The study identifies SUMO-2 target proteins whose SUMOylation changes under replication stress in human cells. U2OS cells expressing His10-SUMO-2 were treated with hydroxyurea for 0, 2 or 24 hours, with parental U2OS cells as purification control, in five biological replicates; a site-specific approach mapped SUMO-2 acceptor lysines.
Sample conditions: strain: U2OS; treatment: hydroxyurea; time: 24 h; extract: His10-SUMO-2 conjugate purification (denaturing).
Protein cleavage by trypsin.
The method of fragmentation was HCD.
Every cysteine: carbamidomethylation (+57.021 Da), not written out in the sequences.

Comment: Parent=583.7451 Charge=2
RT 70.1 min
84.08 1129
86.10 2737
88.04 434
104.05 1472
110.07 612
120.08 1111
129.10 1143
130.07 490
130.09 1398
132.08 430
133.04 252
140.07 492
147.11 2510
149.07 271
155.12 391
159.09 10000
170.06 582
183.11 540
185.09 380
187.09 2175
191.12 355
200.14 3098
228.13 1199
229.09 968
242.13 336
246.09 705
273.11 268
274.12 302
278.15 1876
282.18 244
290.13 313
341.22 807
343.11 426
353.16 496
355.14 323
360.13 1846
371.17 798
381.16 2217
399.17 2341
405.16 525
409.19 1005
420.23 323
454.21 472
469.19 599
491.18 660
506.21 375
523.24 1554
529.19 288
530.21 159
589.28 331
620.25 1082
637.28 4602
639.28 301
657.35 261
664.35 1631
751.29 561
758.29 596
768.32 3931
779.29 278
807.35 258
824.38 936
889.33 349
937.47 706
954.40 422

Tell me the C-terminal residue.
It is lysine (K).

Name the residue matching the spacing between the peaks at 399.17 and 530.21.
A residue mass of 131.04, that of methionine (M), matches the observed gap of 131.04.

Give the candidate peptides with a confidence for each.
* [Gln->pyro-Glu]-QTWMNNMMK | almost certain, 99%

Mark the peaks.
imm. W (159.09); y5 (637.28); y6 (768.32); y1 (147.11); b3 (399.17); b3-H2O (381.16); y2 (278.15); internal MNN (360.13); y4 (523.24); imm. M (104.05); y1-NH3 (130.09); y1-H2O (129.10); imm. K-NH3 (84.08); y5-NH3 (620.25); y3 (409.19); internal NN (229.09); a3 (371.17); internal MN (246.09); internal MNNM (491.18); y7-NH3++ (469.19); b6 (758.29); y6-NH3 (751.29); y7 (954.40); a2 (185.09); y4-NH3 (506.21); b7 (889.33); b4 (530.21)

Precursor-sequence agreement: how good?
Against the calculated m/z of 583.7432, the error is +3.2 ppm.

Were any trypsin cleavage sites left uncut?
Zero missed sites.

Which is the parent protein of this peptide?
DNA topoisomerase 2-beta (TOP2B, Q02880), residues 213 to 221.

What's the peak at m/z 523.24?
The ion at m/z 523.24 is y4, corresponding to the last 4 residues (NMMK), charge 1+.